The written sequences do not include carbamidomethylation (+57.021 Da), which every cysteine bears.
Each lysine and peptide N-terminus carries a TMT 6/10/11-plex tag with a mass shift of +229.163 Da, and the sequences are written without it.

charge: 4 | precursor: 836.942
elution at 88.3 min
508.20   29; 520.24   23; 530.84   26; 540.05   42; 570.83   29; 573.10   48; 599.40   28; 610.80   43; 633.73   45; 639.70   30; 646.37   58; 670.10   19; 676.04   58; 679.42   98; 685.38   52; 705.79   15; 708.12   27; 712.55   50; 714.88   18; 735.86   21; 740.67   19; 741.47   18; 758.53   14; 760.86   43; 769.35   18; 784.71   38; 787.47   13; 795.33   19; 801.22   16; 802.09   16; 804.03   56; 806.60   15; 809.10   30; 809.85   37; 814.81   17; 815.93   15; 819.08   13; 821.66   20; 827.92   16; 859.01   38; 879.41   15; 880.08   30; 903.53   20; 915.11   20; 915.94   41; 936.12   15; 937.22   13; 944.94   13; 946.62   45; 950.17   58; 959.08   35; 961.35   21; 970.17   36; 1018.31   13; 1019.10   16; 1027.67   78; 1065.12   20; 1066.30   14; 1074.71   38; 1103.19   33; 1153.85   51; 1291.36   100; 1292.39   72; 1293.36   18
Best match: RLLEQGITGPEGHVLSHPEEVEAEAVYR
Probability correct: 0.99
Modifications: only the fixed ones
Formula: C144[13C]4H235N40[15N]O47
Share of listed intensity explained: 44%
Backbone bonds with an ion: 12 of 27
Protein match: Dihydropyrimidinase-related protein 4 (Dpysl4, O35098)
Taxon: Mus musculus
Measured neutral mass: 3343.739 Da
Assigned peaks: {"y(4)": 508.20, "b(7) 2+": 520.24, "b(8) 2+ or y(15)-H2O 3+": 570.83, "b(14) 3+": 573.10, "b(9) 2+": 599.40, "b(15) 3+": 610.80, "y(11) 2+": 646.37, "b(11) 2+": 712.55, "y(12) 2+": 714.88, "y(20) 3+": 735.86, "y(13) 2+": 758.53, "b(19) 3+": 760.86, "b(20) 3+": 804.03, "y(14) 2+": 814.81, "b(14) 2+": 859.01, "b(22) 3+": 880.08, "b(15) 2+": 915.94, "b(24) 3+": 946.62, "b(16) 2+": 959.08, "y(17) 2+": 961.35, "b(17) 2+": 1027.67, "y(19) 2+": 1074.71, "y(20) 2+": 1103.19, "y(21) 2+": 1153.85}

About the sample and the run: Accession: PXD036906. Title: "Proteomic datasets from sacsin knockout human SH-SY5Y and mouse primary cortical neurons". The sample analysed here came from Mus musculus. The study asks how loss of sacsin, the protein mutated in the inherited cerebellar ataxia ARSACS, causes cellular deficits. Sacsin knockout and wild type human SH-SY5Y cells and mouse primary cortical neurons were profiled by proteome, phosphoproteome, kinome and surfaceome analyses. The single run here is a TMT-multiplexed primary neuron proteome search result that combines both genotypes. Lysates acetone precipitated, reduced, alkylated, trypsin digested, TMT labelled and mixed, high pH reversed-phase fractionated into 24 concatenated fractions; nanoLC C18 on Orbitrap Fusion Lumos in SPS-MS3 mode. Digest: trypsin. Note that fragmentation was by CID. Fragments were measured at unit resolution, so match them within 0.5 m/z.